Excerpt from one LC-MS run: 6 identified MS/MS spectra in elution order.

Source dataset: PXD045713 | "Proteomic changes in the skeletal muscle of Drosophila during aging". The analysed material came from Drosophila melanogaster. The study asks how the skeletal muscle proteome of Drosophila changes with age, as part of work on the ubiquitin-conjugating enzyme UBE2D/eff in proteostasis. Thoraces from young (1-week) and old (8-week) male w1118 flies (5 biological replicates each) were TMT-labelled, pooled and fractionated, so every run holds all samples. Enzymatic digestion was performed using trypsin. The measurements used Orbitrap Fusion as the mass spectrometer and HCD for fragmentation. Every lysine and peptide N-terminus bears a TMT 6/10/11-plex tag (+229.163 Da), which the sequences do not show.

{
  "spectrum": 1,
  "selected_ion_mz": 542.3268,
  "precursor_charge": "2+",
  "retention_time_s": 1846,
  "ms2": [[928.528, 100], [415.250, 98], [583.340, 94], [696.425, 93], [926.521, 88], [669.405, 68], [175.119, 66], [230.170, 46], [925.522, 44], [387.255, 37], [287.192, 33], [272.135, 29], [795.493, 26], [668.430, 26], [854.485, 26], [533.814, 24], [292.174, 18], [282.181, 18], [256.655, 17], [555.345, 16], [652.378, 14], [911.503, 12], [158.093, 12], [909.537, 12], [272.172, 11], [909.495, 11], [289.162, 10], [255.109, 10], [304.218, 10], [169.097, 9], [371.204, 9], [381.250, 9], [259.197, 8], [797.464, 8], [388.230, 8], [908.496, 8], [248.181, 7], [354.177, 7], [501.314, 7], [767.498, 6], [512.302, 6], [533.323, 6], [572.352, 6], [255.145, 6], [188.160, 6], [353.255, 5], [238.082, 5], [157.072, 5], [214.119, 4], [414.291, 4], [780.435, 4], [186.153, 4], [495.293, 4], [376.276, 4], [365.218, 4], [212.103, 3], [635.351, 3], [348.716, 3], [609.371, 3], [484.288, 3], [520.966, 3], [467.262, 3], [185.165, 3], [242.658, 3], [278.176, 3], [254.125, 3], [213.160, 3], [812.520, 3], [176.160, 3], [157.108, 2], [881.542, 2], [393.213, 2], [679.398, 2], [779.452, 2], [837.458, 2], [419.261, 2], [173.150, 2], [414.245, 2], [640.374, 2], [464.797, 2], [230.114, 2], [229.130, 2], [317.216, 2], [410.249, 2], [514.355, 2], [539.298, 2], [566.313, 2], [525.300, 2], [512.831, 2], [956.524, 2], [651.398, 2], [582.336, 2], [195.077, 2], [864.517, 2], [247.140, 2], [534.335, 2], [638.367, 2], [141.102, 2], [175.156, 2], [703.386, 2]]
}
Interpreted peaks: 141.102: PA-CO internal, 157.108: y1-H2O, 158.093: y1-NH3, 169.097: PA internal, 175.119: y1, 185.165: LV-CO internal, 213.160: LV internal, 214.119: VN internal, 230.170: tag ion, 259.197: a1, 272.135: y2-NH3, 282.181: PAL internal, 287.192: b1, 289.162: y2, 371.204: y3-NH3, 381.250: PALV internal, 387.255: a2, 388.230: y3, 415.250: b2, 484.288: y4-NH3, 495.293: PALVN internal, 501.314: y4, 512.302: b3, 533.323: p-H2O++, 533.814: p-NH3++, 555.345: a4, 566.313: b4-NH3, 572.352: y5, 583.340: b4, 652.378: y6-NH3, 668.430: a5, 669.405: y6, 679.398: b5-NH3, 696.425: b5, 767.498: a6, 780.435: y7-NH3, 795.493: b6, 797.464: y7, 881.542: a7, 909.537: b7
Call: GQPALVNR
Posterior probability: 99%
Mass error: -0.8 ppm | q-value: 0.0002 | Residues the ladder does not order: none

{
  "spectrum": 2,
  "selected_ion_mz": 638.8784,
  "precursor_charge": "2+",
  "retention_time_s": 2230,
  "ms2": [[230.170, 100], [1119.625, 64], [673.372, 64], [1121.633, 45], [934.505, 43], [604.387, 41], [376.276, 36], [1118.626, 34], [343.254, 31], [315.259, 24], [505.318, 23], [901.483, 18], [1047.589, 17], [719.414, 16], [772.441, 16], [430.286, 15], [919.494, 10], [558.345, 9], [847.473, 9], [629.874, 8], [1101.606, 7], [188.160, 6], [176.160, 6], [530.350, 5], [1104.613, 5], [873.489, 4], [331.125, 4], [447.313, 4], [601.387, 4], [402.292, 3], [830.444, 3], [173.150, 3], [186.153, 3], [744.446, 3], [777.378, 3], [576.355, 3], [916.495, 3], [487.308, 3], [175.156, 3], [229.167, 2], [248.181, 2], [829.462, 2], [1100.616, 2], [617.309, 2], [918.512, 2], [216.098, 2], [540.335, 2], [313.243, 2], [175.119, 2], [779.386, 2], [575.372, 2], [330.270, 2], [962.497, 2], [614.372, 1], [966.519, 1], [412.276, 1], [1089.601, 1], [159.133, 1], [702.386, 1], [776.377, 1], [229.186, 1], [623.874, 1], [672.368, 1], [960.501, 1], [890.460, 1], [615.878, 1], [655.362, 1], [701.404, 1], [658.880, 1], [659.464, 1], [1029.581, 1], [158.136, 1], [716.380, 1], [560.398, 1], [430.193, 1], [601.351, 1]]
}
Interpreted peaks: 216.098: SQ internal, 230.170: tag ion, 315.259: a1, 331.125: SQD internal, 343.254: b1, 376.276: y1, 402.292: a2, 412.276: b2-H2O, 430.193: SQDV internal, 430.286: b2, 487.308: y2-H2O, 505.318: y2, 530.350: a3, 540.335: b3-H2O, 558.345: b3, 604.387: y3, 629.874: p-H2O++, 655.362: b4-H2O, 673.372: b4, 701.404: y4-H2O, 702.386: y4-NH3, 719.414: y4, 744.446: a5, 772.441: b5, 829.462: y5-H2O, 830.444: y5-NH3, 847.473: y5, 873.489: a6, 901.483: b6, 916.495: y6-H2O, 934.505: y6
Call: LSQDVEK
Posterior probability: 99%
Mass error: -1.4 ppm | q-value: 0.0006 | Residues the ladder does not order: none

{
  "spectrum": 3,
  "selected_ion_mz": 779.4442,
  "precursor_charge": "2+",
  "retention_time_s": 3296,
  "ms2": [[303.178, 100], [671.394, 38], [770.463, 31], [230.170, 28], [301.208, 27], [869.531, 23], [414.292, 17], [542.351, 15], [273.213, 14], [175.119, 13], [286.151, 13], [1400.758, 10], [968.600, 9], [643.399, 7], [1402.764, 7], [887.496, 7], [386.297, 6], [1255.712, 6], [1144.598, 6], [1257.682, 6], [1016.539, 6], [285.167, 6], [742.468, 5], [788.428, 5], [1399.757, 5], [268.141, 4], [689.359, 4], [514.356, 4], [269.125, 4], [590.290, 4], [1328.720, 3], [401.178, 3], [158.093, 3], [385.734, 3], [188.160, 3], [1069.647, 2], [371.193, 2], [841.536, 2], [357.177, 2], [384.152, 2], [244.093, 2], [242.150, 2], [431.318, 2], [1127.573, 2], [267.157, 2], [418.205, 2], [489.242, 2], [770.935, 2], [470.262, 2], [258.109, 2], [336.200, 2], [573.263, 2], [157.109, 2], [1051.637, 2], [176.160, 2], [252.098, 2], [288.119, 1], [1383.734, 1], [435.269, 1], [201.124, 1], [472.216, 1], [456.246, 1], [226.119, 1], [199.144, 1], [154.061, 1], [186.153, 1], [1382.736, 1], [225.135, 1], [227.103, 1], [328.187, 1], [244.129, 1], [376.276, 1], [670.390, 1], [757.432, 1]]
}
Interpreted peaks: 157.109: y1-H2O, 158.093: y1-NH3, 175.119: y1, 199.144: VV internal, 201.124: VT internal, 230.170: tag ion, 242.150: LQ internal, 244.093: DQ internal, 258.109: QE internal, 273.213: a1, 285.167: y2-H2O, 286.151: y2-NH3, 288.119: TAD internal, 301.208: b1, 303.178: y2, 328.187: EVV internal, 357.177: QEV internal, 371.193: LQE internal, 386.297: a2, 401.178: y3-NH3, 414.292: b2, 418.205: y3, 456.246: QEVV internal, 470.262: LQEV internal, 472.216: y4-NH3, 489.242: y4, 514.356: a3, 542.351: b3, 573.263: y5-NH3, 590.290: y5, 643.399: a4, 671.394: b4, 689.359: y6, 742.468: a5, 770.463: b5, 770.935: p-NH3++, 788.428: y7, 841.536: a6, 869.531: b6, 887.496: y8, 968.600: b7, 1016.539: y9, 1051.637: b8-H2O, 1069.647: b8, 1127.573: y10-NH3, 1144.598: y10, 1255.712: b10, 1257.682: y11
Call: ALQEVVVTADQR
Posterior probability: 99%
Mass error: +0.9 ppm | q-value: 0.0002 | Residues the ladder does not order: none

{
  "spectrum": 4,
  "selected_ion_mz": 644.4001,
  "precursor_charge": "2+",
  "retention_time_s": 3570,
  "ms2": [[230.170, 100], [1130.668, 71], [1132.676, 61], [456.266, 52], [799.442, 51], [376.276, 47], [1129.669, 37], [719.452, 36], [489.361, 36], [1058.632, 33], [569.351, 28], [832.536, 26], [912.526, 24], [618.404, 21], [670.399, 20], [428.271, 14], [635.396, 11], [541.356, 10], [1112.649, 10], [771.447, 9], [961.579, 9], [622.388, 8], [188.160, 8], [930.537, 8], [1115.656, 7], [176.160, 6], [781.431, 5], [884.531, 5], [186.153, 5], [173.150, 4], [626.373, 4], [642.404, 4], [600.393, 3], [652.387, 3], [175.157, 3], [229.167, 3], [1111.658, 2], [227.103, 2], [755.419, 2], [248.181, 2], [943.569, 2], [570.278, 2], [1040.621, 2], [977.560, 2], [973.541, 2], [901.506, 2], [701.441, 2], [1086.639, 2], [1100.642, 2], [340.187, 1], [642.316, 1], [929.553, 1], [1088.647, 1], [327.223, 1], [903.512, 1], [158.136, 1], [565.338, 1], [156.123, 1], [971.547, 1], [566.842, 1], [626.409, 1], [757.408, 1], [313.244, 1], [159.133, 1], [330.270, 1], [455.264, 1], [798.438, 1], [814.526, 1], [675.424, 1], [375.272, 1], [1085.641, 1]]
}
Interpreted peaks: 230.170: tag ion, 327.223: b1, 376.276: y1, 428.271: a2, 456.266: b2, 489.361: y2, 541.356: a3, 569.351: b3, 600.393: y3-H2O, 618.404: y3, 635.396: p-H2O++, 642.404: a4, 652.387: b4-H2O, 670.399: b4, 701.441: y4-H2O, 719.452: y4, 771.447: a5, 781.431: b5-H2O, 799.442: b5, 814.526: y5-H2O, 832.536: y5, 884.531: a6, 912.526: b6, 943.569: y6-H2O, 961.579: y6
Call: PELTEIK
Posterior probability: 99%
Mass error: +0.4 ppm | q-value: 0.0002 | Residues the ladder does not order: none

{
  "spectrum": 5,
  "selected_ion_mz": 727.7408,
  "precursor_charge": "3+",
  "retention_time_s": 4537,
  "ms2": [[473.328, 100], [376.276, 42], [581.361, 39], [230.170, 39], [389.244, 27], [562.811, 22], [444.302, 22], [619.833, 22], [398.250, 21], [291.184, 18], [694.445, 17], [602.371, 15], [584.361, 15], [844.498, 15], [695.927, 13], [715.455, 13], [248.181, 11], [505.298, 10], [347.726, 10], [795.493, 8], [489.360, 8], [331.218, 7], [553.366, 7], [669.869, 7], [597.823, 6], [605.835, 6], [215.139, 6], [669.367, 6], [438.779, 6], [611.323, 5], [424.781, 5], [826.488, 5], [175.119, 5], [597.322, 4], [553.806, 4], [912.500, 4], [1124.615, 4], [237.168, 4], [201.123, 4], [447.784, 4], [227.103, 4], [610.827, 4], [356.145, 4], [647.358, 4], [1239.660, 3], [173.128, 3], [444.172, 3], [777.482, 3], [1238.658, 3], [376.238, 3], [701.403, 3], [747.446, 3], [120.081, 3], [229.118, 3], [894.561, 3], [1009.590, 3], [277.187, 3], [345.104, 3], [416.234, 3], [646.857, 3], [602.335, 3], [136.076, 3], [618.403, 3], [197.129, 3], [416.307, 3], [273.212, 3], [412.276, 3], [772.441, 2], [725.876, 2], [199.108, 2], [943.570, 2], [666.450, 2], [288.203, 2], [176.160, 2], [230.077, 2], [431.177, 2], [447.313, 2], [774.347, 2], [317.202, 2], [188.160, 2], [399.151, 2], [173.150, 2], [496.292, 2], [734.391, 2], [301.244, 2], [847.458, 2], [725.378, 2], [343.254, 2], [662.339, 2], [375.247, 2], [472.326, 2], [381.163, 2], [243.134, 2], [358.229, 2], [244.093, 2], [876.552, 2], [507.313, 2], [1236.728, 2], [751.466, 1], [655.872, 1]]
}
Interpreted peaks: 173.128: TV-CO internal, 197.129: LT-H2O internal, 199.108: EP-CO internal, 201.123: TV internal, 215.139: LT internal, 227.103: EP internal, 229.118: VE internal, 230.077: DN internal, 230.170: tag ion, 237.168: y2++, 243.134: EI internal, 291.184: b3++, 331.218: b1, 345.104: DDN internal, 347.726: b4++, 358.229: y4++, 376.276: y1, 389.244: b5-H2O++, 398.250: b5++, 416.307: a2, 431.177: TVDD internal, 438.779: b6-H2O++, 444.172: VDDN internal, 444.302: b2, 447.784: b6++, 473.328: y2, 496.292: b7-H2O++, 505.298: b7++, 553.366: a3, 553.806: b8-H2O++, 562.811: b8++, 581.361: b3, 584.361: y3-H2O, 602.371: y3, 610.827: b9-H2O++, 611.323: b9-NH3++, 619.833: b9++, 666.450: a4, 669.367: b10++, 669.869: b10++ isotope, 694.445: b4, 715.455: y4, 725.378: b11-NH3++, 725.876: b11-NH3++ isotope, 777.482: b5-H2O, 795.493: b5, 826.488: y5-H2O, 844.498: y5, 876.552: b6-H2O, 894.561: b6, 943.570: y6, 1009.590: b7, 1124.615: b8, 1238.658: b9, 1239.660: b9 isotope
Call: TLHLTVDDNVEIEPK
Posterior probability: 99%
Mass error: -4.1 ppm | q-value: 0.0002 | Residues the ladder does not order: none

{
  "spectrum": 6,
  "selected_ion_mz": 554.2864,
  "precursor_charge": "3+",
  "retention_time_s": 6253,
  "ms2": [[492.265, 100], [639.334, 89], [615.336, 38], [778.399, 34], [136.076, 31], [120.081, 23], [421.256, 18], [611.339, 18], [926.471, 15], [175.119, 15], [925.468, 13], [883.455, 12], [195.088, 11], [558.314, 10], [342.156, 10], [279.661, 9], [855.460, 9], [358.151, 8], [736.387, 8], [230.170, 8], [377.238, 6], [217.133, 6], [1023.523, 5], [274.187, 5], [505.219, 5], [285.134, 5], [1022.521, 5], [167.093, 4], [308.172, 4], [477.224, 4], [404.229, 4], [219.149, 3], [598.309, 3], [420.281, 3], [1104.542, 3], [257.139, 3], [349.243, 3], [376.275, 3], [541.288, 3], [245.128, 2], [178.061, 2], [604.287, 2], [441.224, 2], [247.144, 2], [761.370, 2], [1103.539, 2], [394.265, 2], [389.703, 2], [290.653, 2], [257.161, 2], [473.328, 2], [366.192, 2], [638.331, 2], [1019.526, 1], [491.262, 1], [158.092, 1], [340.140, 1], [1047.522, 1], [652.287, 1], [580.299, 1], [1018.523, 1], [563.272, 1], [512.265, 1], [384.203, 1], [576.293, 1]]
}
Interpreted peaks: 120.081: imm(F), 136.076: imm(Y), 158.092: y1-NH3, 167.093: GH-CO internal, 175.119: y1, 195.088: GH internal, 217.133: FP-CO internal, 219.149: FV-CO internal, 230.170: tag ion, 245.128: FP internal, 247.144: FV internal, 257.139: HF-CO internal, 257.161: y2-NH3, 274.187: y2, 279.661: y4++, 285.134: HF internal, 308.172: y5++, 342.156: GHF internal, 349.243: a1, 358.151: YGH internal, 377.238: b1, 384.203: HFV internal, 389.703: y6++, 404.229: y3-NH3, 421.256: y3, 441.224: GHFV internal, 492.265: b2, 505.219: FYGH internal, 541.288: y4-NH3, 558.314: y4, 598.309: y5-NH3, 611.339: a3, 615.336: y5, 639.334: b3, 736.387: b4, 761.370: y6-NH3, 778.399: y6, 855.460: a5, 883.455: b5, 925.468: y7, 926.471: y7 isotope, 1022.521: y8, 1023.523: y8 isotope, 1103.539: b7, 1104.542: b7 isotope
Call: FDFPFYGHFVR
Posterior probability: 99%
Mass error: -1.6 ppm | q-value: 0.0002 | Residues the ladder does not order: none